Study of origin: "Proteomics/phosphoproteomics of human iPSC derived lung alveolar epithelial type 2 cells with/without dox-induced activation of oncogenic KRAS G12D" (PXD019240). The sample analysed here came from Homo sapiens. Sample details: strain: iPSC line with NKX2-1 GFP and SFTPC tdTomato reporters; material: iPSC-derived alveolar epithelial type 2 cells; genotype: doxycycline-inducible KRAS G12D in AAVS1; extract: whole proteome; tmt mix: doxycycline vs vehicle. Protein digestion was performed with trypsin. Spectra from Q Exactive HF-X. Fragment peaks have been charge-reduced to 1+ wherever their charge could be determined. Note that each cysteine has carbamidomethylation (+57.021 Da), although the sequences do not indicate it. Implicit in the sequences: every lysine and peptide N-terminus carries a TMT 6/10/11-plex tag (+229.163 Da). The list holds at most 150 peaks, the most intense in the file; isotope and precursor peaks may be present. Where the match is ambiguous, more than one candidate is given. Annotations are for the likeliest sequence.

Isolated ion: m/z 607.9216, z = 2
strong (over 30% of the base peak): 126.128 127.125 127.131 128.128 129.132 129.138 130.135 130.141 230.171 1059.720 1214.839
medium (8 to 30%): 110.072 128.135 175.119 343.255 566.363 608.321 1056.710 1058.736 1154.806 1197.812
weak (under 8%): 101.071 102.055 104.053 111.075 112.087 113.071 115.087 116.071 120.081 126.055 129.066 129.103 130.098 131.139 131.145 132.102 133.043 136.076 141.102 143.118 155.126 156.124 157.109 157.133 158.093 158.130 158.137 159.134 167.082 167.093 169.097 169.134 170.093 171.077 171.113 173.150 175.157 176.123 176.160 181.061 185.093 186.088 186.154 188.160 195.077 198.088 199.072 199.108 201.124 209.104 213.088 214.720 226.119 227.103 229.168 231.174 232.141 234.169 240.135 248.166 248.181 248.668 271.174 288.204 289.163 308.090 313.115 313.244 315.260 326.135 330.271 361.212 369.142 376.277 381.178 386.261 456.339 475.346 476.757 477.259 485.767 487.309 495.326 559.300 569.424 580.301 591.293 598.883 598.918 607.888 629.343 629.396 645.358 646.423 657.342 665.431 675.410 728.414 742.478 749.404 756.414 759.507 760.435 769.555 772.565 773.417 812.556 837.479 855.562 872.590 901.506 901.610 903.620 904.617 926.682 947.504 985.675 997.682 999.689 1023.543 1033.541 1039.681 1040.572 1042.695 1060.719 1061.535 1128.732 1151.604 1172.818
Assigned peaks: 175.119 y1 +R; 232.141 y2 +G; 289.163 y3 +G; 646.423 y4 +K; 759.507 y5 +I; 872.590 y6 +L; 343.255 b1 +L; 456.339 b2 +L; 569.424 b3 +I; 926.682 b4 +K; 157.109 y1-18; 158.093 y1-17; 629.396 y4-17; 742.478 y5-17; 855.562 y6-17; 315.260 a1; 598.918 precursor-18^2; 1214.839 precursor; 112.087 R-17 immonium; 230.171 intact tag; 126.128 tag reporter; 127.125 tag reporter; 127.131 tag reporter; 128.128 tag reporter; 128.135 tag reporter; 129.132 tag reporter; 129.138 tag reporter; 130.135 tag reporter; 130.141 tag reporter; 131.139 tag reporter; 131.145 tag reporter; 176.123 y1+i; 231.174 intact tag+i
ID: LLIKGGR (confidence 90%)
Mods: only the fixed ones | Formula: C50[13C]8H105N13[15N]2O12 | Intensity explained: 65% | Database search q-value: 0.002 | Residues the ladder does not order: none